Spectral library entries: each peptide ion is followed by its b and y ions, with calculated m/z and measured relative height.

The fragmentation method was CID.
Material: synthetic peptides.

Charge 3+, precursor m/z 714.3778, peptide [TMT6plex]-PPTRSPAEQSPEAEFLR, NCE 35
341.216 8 b4^2+
384.732 4 b5^2+
424.276 4 b2
431.227 8 y7^2+
435.271 25 y3
525.323 8 b3
533.298 54 b8^2+
564.314 4 y4
597.327 25 b9^2+
635.351 33 y5
640.843 38 b10^2+
687.338 21 y12^2+
689.370 8 b11^2+
753.891 29 b12^2+
764.394 8 y6
789.410 17 b13^2+
853.931 100 b14^2+
861.446 33 y7
907.955 8 y16^2+
927.465 46 b15^2+
948.479 25 y8
984.007 25 b16^2+
1076.537 17 y9
1373.670 4 y12

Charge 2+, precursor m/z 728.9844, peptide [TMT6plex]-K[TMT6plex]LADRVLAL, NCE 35
343.713 1 y6^2+
443.792 19 b4^2+
521.842 28 b5^2+
571.393 100 y5
587.428 14 b1
627.919 69 b7^2+
663.437 92 b8^2+
686.420 4 y6
700.512 9 b2
757.457 7 y7
771.549 5 b3
870.541 14 y8
886.576 84 b4

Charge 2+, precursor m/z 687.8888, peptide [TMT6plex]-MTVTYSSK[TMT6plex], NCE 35
361.211 39 b1
376.276 16 y1
462.258 47 b2
463.308 35 y2
550.340 54 y3
561.327 43 b3
662.374 40 b4
713.403 52 y4
814.451 100 y5
825.438 22 b5
912.470 23 b6
913.519 48 y6
999.502 8 b7
1014.567 71 y7

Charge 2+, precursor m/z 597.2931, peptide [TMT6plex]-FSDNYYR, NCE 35
175.119 4 y1
338.182 2 y2
377.239 6 b1
464.271 3 b2
501.246 3 y3
579.298 100 b3
615.289 91 y4
693.341 13 b4
730.315 2 y5
817.348 10 y6
856.404 27 b5
1019.467 21 b6

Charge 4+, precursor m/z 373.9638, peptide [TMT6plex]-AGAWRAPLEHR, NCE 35
156.593 7 y2^2+
175.119 6 y1
221.114 1 y3^2+
312.178 26 y2
326.182 2 y5^2+
355.530 2 y8^3+
358.229 5 b2
361.701 1 y6^2+
386.227 10 b5^2+
421.745 100 b6^2+
429.266 4 b3
439.751 7 y7^2+
441.220 24 y3
470.272 4 b7^2+
526.814 47 b8^2+
532.791 7 y8^2+
554.305 2 y4
591.335 17 b9^2+
596.820 2 y10^2+

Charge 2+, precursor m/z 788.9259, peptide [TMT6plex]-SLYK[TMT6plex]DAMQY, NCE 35
310.140 1 y2
317.202 5 b1
430.286 6 b2
475.807 9 b4^2+
533.321 79 b5^2+
568.839 16 b6^2+
593.350 5 b3
634.360 26 b7^2+
698.389 100 b8^2+
950.608 3 b4
984.502 5 y6
1065.635 5 b5
1136.672 3 b6
1147.566 7 y7
1260.650 4 y8
1267.712 6 b7

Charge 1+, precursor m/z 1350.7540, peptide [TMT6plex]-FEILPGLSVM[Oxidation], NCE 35
506.281 21 b2
619.365 62 b3
732.449 100 b4
829.502 4 b5
886.524 13 b6
999.608 48 b7
1086.640 27 b8
1185.708 35 b9

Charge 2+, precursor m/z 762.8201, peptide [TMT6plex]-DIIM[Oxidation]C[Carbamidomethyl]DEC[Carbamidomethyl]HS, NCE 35
243.109 19 y2
345.197 19 b1
403.139 25 y3
458.281 19 b2
532.182 31 y4
571.365 38 b3
647.209 6 y5
710.299 100 b9^2+
718.401 31 b4
807.240 12 y6
878.431 6 b5
954.275 12 y7
993.458 62 b6
1067.359 6 y8
1122.501 56 b7
1180.443 12 y9
1282.531 62 b8

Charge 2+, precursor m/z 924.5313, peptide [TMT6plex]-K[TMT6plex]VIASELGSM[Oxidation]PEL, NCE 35
358.197 44 y3
505.233 7 y4
543.850 22 b6^2+
587.428 12 b1
592.265 1 y5
600.392 31 b7^2+
628.903 40 b8^2+
649.286 5 y6
672.419 91 b9^2+
686.497 12 b2
745.936 94 b10^2+
762.370 14 y7
794.463 4 b11^2+
799.581 22 b3
858.984 100 b12^2+
870.618 25 b4
891.413 2 y8
957.650 11 b5
978.445 2 y9
1049.482 2 y10
1086.692 41 b6
1162.566 2 y11
1199.776 53 b7
1256.798 25 b8
1343.830 30 b9
1490.865 60 b10

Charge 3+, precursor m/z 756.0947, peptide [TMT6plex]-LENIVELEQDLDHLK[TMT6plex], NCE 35
313.713 45 y3^2+
343.254 6 b1
371.226 12 y4^2+
376.276 99 y1
427.768 19 y5^2+
472.297 15 b2
485.282 14 y6^2+
489.360 100 y2
549.311 16 y7^2+
586.340 23 b3
613.833 11 y8^2+
626.419 79 y3
670.375 28 y9^2+
699.424 59 b4
734.896 10 y10^2+
741.446 54 y4
784.430 8 y11^2+
798.492 56 b5
840.972 3 y12^2+
854.530 25 y5
889.462 60 b13^2+
897.994 14 y13^2+
927.535 91 b6
946.004 60 b14^2+
962.515 12 y14^2+
969.557 32 y6
1040.619 45 b7
1097.615 11 y7
1169.661 41 b8
1226.658 9 y8
1297.720 8 b9
1339.742 4 y9
1412.747 25 b10
1468.785 4 y10
1525.831 10 b11
1640.858 36 b12

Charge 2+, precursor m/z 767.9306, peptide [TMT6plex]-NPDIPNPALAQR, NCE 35
344.213 36 b1
374.215 2 y3
441.266 5 b2
487.299 2 y4
556.293 100 b3
558.336 3 y5
655.389 8 y6
669.377 32 b4
866.484 45 y8
880.473 12 b6
979.568 81 y9
1048.562 3 b8
1094.595 2 y10
1161.646 6 b9
1191.648 47 y11
1232.684 3 b10
1360.742 4 b11

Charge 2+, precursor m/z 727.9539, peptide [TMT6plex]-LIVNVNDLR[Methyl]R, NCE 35
343.254 20 b1
344.198 3 y5^2+
345.236 1 y2
393.733 1 y6^2+
456.338 22 b2
458.320 28 y3
500.288 3 y8^2+
555.407 21 b3
556.830 10 y9^2+
573.347 7 y4
640.898 72 b9^2+
669.450 19 b4
687.390 9 y5
768.518 12 b5
786.458 3 y6
882.561 15 b6
900.501 10 y7
997.588 100 b7
999.569 9 y8
1110.672 8 b8
1112.653 4 y9
1280.789 39 b9